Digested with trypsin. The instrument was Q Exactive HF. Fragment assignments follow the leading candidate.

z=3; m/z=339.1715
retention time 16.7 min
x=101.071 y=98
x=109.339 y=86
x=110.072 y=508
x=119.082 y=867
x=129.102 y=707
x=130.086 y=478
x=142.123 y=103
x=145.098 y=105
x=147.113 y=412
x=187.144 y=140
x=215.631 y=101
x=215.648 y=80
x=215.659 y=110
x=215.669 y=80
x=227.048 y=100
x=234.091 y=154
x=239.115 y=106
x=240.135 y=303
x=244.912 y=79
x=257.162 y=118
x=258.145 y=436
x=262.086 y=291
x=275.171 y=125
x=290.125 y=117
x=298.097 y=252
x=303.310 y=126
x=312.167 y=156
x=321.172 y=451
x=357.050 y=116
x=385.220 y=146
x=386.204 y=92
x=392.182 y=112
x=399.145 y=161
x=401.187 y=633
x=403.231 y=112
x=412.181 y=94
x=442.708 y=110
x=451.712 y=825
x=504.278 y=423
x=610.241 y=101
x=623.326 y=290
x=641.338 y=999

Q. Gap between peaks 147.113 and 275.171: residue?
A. Difference 128.058, in line with glutamine (Q) (residue mass 128.059).

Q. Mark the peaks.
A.
- y1 +K, 147.113
- y2 +Q, 275.171
- y3 +Q, 403.231
- y4 +T, 504.278
- y5 +H, 641.338
- y5 2+, 321.172
- y6 2+ +C(cam), 401.187
- y7 2+ +T, 451.712
- y1-H2O, 129.102
- y1-NH3, 130.086
- y2-H2O, 257.162
- y2-NH3, 258.145
- y3-H2O, 385.220
- y3-NH3, 386.204
- y5-H2O, 623.326
- y5-H2O 2+, 312.167
- y6-H2O 2+, 392.182
- y7-H2O 2+, 442.708
- a2, 187.144
- int TC(cam)-CO, 234.091
- int HT, 239.115
- int TC(cam), 262.086
- int C(cam)H, 298.097
- int TC(cam)H, 399.145
- Imm-Q, 101.071
- Imm-H, 110.072

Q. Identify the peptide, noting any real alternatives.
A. ITC(cam)HTQQK
Probability: 99%

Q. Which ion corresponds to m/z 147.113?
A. That's y1 at m/z 147.113, in other words the last residue (K), charge 1+.

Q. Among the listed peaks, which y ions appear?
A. y1, y2, y3, y4, y5, y6 and y7.